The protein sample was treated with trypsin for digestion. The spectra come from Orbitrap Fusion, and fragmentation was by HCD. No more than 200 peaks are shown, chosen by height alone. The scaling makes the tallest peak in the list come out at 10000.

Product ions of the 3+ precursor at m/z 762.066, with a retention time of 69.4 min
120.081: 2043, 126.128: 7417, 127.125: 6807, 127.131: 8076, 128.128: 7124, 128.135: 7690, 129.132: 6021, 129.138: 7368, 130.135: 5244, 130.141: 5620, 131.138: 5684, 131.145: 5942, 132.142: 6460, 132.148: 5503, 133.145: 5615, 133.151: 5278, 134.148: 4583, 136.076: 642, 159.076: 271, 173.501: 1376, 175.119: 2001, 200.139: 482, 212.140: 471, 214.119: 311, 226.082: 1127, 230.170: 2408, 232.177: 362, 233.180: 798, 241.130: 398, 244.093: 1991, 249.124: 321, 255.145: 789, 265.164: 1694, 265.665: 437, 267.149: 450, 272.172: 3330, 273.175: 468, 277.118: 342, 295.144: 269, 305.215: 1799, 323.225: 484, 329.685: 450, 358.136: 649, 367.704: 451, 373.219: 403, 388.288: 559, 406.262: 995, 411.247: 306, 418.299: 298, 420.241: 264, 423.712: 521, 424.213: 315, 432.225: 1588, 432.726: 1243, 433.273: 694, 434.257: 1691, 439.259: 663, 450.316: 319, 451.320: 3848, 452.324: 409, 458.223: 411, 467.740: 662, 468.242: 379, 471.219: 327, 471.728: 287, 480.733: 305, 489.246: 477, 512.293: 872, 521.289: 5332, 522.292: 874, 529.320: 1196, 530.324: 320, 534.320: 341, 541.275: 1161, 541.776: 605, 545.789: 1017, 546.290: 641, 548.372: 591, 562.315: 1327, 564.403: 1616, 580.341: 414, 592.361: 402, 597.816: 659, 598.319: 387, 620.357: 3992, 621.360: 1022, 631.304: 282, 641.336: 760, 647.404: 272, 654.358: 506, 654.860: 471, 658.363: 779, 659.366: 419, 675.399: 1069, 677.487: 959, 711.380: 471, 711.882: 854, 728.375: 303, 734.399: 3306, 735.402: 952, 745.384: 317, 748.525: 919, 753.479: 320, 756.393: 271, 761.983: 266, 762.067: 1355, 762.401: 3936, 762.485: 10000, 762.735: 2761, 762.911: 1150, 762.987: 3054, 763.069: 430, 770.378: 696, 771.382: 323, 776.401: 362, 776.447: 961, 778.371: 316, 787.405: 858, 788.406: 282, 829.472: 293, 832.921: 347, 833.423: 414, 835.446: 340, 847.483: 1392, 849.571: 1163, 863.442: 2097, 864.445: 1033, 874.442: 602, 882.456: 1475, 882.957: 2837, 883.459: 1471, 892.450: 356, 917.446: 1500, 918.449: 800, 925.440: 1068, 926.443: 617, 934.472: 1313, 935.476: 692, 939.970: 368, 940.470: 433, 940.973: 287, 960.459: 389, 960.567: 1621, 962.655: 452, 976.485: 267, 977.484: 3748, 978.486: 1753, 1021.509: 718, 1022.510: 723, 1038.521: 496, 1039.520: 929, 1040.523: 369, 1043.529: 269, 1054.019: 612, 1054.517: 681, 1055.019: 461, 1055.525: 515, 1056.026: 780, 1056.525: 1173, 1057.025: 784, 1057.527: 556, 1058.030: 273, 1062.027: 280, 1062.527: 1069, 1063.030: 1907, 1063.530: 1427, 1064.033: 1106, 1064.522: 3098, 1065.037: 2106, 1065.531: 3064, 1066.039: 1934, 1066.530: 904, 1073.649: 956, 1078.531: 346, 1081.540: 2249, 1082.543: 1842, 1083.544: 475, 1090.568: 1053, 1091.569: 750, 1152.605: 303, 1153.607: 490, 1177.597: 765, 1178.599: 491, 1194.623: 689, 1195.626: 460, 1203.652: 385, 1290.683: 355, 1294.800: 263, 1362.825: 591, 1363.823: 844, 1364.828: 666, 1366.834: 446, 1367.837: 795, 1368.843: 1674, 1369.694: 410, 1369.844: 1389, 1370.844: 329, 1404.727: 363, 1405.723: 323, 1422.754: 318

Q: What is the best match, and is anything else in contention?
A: (tmtpro)-TDVNENLIFFEETRPR
Estimated confidence: very high, 99%
Competing matches: none close

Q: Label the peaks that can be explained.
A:
127.131: reporter ion
128.135: reporter ion
126.128: reporter ion
129.138: reporter ion
128.128: reporter ion
127.125: reporter ion
132.142: reporter ion
129.132: reporter ion
131.145: reporter ion
131.138: reporter ion
130.141: reporter ion
133.145: reporter ion
132.148: reporter ion
521.289: b2+
133.151: reporter ion
130.135: reporter ion
134.148: reporter ion
620.357: b3+
977.484: b6+
272.172: y2+
734.399: b4+
1064.522: y8-NH3+
1065.531: y8-NH3+ isotope
882.957: y14++ isotope
1081.540: y8+
863.442: b5+
120.081: F immonium
175.119: y1+
244.093: int NE
1082.543: y8+ isotope
305.215: whole tag
978.486: b6+ isotope
265.164: y4++
917.446: y7-NH3+
882.456: y14++
883.459: y14++ 2nd isotope
762.067: p+++
934.472: y7+
529.320: y4+
541.275: y8++
226.082: int NE-H2O
1090.568: b7+
864.445: b5+ isotope
621.360: b3+ isotope
406.262: b1+
735.402: b4+ isotope
1066.530: y8-NH3+ 2nd isotope
522.292: b2+ isotope
512.293: y4-NH3+
787.405: y6+
918.449: y7-NH3+ isotope
255.145: y2-NH3+
658.363: y5+
1177.597: y9-NH3+
641.336: y5-NH3+
1091.569: b7+ isotope
770.378: y6-NH3+
935.476: y7+ isotope
1194.623: y9+
467.740: y7++
597.816: y9++
358.136: int NEN
541.776: y8++ isotope
654.358: y10++
1178.599: y9-NH3+ isotope
1083.544: y8+ 2nd isotope
711.380: y11++
654.860: y10++ isotope
273.175: y2+ isotope
1195.626: y9+ isotope
267.149: int FF-CO
329.685: y5++
265.665: y4++ isotope
940.470: y15++ isotope
659.366: y5+ isotope
833.423: y13++ isotope
592.361: a3+
960.459: b6-NH3+
598.319: y9++ isotope
1203.652: b8+
468.242: y7++ isotope
939.970: y15++
1404.727: y11-NH3+
1290.683: y10-NH3+
832.921: y13++
277.118: int FE
835.446: a5+
471.219: int NENL
771.382: y6-NH3+ isotope
1405.723: y11-NH3+ isotope
249.124: int FE-CO
530.324: y4+ isotope
214.119: int VN
411.247: y3-NH3+
940.973: y15++ 2nd isotope
788.406: y6+ isotope
756.393: p-NH3+++
295.144: int FF

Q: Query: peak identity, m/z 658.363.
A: m/z 658.363 is due to y5+, that is, the last 5 residues (ETRPR), charge 1+.

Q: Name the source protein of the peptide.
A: FERM and PDZ domain-containing protein 4 (Frmpd3, A0A8I5ZZJ0), residues 544 to 559.

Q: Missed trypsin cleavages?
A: It has none.